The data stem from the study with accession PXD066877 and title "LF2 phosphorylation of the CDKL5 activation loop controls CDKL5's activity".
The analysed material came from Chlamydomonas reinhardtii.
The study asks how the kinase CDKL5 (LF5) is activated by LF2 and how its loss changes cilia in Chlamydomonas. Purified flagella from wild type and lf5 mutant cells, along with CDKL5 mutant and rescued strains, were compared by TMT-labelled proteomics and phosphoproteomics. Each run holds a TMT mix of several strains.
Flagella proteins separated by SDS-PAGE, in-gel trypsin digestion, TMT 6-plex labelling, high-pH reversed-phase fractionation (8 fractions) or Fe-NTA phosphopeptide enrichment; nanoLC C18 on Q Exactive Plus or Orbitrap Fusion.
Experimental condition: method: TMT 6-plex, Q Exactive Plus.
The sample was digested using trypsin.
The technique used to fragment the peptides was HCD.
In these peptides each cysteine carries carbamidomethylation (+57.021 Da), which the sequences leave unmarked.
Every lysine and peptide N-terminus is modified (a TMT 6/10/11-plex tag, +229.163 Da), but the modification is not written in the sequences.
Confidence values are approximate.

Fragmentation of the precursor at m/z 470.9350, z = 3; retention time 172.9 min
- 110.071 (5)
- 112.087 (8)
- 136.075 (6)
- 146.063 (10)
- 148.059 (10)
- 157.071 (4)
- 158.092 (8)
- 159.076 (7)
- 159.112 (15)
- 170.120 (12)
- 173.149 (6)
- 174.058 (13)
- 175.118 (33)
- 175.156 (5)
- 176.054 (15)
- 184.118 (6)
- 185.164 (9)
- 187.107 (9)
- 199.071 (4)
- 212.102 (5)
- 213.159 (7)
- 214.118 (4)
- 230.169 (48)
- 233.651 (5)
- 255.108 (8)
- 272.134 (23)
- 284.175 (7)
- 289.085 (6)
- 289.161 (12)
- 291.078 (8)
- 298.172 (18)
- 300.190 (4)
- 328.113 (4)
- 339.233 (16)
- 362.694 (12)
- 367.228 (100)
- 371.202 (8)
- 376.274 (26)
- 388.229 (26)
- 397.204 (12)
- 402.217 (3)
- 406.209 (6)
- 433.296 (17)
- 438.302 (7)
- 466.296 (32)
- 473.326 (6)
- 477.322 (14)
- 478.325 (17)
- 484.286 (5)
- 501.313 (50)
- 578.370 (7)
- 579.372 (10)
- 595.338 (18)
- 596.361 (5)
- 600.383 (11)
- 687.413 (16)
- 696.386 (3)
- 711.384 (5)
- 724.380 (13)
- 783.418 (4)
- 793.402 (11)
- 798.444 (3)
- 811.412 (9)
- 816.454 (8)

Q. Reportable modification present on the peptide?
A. The answer is no.

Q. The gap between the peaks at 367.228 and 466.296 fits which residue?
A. Gap of 99.068 observed, consistent with residue mass 99.068 for valine (V).

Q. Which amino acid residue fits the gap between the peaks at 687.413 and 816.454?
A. Gap of 129.041 observed, consistent with residue mass 129.043 for glutamate (E).

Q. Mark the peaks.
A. 110.071 -> imm(H), 112.087 -> imm(R-NH3), 158.092 -> y1-NH3, 159.112 -> internal SV-CO, 175.118 -> y1, 184.118 -> b1²⁺, 185.164 -> internal VL-CO, 187.107 -> internal SV, 213.159 -> internal VL, 214.118 -> internal VN, 230.169 -> intact tag, 233.651 -> b2²⁺, 272.134 -> y2-NH3, 289.161 -> y2, 298.172 -> b3²⁺, 300.190 -> internal SVL, 339.233 -> a1, 362.694 -> b4²⁺, 367.228 -> b1, 371.202 -> y3-NH3, 388.229 -> y3, 397.204 -> b5-H2O²⁺, 406.209 -> b5²⁺, 438.302 -> a2, 466.296 -> b2, 484.286 -> y4-NH3, 501.313 -> y4, 595.338 -> b3, 600.383 -> y5, 687.413 -> y6, 696.386 -> a4, 724.380 -> b4, 783.418 -> a5, 793.402 -> b5-H2O, 798.444 -> y7-H2O, 811.412 -> b5, 816.454 -> y7

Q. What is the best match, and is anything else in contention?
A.
1. HVEESVLVNR 99%

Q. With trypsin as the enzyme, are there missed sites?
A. None present.

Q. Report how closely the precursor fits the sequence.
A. Using the theoretical m/z of 470.9349, one obtains an error of +0.1 ppm.